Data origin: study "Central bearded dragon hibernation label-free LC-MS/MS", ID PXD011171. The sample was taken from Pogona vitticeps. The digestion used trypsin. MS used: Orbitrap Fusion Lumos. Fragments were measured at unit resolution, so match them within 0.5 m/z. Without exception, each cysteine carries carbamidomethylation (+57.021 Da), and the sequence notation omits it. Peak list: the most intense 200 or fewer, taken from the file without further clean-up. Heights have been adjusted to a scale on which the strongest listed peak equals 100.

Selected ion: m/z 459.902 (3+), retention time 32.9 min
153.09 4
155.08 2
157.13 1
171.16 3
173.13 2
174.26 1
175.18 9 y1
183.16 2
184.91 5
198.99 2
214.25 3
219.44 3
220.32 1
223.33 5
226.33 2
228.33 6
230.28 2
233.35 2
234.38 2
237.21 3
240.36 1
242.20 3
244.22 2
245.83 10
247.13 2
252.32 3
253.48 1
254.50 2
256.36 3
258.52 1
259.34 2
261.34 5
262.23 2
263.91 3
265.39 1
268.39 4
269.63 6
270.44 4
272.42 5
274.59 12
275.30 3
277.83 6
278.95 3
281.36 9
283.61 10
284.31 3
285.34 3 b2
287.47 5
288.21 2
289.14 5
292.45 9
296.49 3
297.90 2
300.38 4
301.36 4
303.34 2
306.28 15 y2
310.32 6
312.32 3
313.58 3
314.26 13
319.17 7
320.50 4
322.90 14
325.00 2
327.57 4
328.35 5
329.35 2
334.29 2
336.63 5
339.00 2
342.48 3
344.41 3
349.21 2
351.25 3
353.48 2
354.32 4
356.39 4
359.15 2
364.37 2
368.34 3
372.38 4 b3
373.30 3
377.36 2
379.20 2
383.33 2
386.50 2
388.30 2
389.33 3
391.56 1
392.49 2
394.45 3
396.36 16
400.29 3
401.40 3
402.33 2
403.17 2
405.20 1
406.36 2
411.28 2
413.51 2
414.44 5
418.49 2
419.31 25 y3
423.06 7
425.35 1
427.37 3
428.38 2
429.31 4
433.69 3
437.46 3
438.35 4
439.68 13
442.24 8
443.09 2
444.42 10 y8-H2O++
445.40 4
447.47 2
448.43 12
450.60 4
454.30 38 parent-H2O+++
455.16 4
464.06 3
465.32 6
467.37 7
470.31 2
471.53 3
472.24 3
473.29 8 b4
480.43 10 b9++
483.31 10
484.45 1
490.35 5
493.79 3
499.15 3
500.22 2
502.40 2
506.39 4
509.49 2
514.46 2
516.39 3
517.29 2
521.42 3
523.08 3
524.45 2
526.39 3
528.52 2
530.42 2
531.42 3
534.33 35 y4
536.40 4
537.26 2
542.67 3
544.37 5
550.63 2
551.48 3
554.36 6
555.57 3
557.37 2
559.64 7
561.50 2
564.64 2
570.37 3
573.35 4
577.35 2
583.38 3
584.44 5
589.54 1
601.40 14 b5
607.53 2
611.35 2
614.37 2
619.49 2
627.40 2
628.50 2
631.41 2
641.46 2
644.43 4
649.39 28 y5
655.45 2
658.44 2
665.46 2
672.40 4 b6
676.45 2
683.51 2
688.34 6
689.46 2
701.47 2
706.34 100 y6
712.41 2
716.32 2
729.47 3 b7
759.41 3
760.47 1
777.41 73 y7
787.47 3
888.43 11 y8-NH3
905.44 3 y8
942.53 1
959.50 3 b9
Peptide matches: {"RKSTQAGDDLMR": "99%"}
Modifications: none; Chemical formula: C54H96N20O20S; Matched intensity: 39%; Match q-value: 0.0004; Protein: Growth arrest-specific protein 7 isoform X1 (GAS7, A0ABM5FMA3); Species: Pogona vitticeps; Measured neutral mass: 1376.684 Da